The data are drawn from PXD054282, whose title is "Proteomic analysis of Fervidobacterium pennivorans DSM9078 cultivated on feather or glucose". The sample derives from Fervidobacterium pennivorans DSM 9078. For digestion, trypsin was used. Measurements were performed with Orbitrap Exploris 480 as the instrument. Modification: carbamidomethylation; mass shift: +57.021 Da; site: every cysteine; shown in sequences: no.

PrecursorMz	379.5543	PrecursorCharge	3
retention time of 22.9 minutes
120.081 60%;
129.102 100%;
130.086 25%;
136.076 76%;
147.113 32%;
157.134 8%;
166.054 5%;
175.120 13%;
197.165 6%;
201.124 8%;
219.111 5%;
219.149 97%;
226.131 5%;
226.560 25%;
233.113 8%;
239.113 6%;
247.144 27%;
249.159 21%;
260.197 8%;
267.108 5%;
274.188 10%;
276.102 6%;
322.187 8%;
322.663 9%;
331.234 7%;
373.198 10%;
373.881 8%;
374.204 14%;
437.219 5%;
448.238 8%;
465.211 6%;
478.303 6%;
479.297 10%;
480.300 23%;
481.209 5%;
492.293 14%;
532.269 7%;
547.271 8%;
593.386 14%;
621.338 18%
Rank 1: KLCKEFALK [high]
Formula: C52H89N13O13S | Mass error: -1.1 ppm | Share of listed intensity explained: 35% | Bonds covered: 5 of 8 | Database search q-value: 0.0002 | Taxon: Fervidobacterium pennivorans | Order not shown by the fragments: K1-L2, C3-E5
Ion assignments: 120.081 imm(F), 129.102 y1-18, 130.086 y1-17, 147.113 y1, 260.197 y2, 331.234 y3, 373.881 prec-17^3+, 448.238 y7^2+, 478.303 y4